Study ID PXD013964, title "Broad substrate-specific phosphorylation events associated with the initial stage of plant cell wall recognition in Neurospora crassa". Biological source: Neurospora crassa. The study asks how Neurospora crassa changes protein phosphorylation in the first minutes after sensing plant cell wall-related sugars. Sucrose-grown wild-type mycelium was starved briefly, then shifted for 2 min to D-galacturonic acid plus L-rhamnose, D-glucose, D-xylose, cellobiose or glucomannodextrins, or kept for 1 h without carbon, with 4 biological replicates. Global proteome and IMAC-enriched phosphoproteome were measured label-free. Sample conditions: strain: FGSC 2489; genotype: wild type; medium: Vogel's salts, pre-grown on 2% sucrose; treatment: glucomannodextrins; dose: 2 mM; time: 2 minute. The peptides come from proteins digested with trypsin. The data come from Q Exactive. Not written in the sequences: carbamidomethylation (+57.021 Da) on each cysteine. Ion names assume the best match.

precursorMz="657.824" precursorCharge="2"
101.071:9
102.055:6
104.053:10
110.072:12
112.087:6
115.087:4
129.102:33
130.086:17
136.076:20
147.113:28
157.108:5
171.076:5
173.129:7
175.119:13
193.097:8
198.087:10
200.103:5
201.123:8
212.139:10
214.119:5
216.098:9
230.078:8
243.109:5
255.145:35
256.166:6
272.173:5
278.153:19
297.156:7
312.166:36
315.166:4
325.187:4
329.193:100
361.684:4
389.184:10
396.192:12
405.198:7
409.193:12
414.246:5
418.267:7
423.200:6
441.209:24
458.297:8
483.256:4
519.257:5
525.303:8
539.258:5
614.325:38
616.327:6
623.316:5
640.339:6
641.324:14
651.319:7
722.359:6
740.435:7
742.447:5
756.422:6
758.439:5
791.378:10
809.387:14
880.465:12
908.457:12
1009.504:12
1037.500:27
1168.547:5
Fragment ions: immonium E at 102.055, immonium M at 104.053, immonium H at 110.072, immonium R-NH3 at 112.087, y1-H2O at 129.102, y1-NH3 at 130.086, y1 at 147.113, y2 at 278.153, y5^2+ at 297.156, b6^2+ at 361.684, y3-H2O at 389.184, b7-H2O^2+ at 396.192, b7^2+ at 405.198, b3 at 409.193, b9^2+ at 519.257, b5 at 651.319, b6 at 722.359, b7-H2O at 791.378, b7 at 809.387, a8 at 880.465, b8 at 908.457, a9 at 1009.504, b9 at 1037.500, b10 at 1168.547
Top hit: RHDLEASVEMK - firm, 99%
Modifications: none
Molecular formula: C54H91N17O19S
Bond coverage: 7 of 10
Source protein: Clustered mitochondria protein homolog (clu1, Q7RY84)
Location: 540-550
Residues whose order the peaks leave open: R1-D3, L4-E5